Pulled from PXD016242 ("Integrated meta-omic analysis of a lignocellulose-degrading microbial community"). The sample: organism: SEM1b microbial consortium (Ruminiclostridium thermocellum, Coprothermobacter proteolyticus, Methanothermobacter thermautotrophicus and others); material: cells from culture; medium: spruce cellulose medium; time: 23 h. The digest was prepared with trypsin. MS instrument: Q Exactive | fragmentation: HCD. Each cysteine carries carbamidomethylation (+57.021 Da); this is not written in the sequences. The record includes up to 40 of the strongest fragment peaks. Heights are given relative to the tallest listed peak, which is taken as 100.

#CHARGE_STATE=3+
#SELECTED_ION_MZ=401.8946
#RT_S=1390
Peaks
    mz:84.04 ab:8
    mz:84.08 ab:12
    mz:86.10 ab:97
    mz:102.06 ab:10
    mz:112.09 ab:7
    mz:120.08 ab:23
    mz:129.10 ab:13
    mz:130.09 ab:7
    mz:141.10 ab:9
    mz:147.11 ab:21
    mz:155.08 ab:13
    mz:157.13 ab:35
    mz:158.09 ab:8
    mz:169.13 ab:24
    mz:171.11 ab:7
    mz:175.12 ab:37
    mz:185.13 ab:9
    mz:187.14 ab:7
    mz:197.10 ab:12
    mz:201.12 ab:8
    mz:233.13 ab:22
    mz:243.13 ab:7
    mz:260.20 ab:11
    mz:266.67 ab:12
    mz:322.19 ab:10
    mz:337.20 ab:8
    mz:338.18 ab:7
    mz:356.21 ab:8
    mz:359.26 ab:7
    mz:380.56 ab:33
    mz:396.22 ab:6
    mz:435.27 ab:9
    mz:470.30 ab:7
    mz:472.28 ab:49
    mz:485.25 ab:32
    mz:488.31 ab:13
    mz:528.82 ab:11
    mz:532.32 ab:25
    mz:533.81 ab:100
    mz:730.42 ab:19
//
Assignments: 175.12: y1 +R, 322.19: y2 +F, 435.27: y3 +L, 532.32: y4 +P, 266.67: y4^2, 730.42: y6 +PT, 472.28: y8^2 +GR, 528.82: y9^2 +I, 158.09: y1-NH3, 233.13: a2, 380.56: prec-CH4SO^3, 396.22: prec-NH3^3, 171.11: int. IG, 86.10: imm(L/I), 112.09: imm(R-NH3), 120.08: imm(F)
Likeliest peptide: M[+15.9949]IGRPTPLFR
How sure: 99%
Other possibilities: n/a
PTMs: oxidation on M1; Molecular formula: C54H90N16O13S; Calculated monoisotopic mass: 1202.6594 Da; Intensity explained: 49%; Cleavages seen: 7 of 9; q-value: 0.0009; Organism: Methanothermobacter thermautotrophicus; Order not shown by the fragments: G3-R4, P5-T6